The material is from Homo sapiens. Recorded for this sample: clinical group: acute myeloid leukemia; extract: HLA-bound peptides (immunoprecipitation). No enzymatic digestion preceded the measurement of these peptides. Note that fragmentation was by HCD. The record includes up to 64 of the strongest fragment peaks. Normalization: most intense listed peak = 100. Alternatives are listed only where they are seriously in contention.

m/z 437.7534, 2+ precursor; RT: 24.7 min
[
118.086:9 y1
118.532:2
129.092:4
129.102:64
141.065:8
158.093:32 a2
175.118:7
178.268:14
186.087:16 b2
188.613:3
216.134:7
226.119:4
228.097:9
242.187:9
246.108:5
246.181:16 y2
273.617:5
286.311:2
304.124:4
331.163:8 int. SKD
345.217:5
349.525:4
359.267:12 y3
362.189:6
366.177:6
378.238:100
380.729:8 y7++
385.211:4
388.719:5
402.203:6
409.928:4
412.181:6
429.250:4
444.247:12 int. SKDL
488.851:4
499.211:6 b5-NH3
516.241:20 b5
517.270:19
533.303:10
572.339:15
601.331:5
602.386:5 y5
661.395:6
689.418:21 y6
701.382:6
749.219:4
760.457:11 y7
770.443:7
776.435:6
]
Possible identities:
1. NASKDLKV [near certain, 99%]
PTMs: none | Formula: C37H67N11O13 | Mass error: +0.3 ppm | Cleavages seen: 6 of 7 | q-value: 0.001 | Neutral mass: 873.492 Da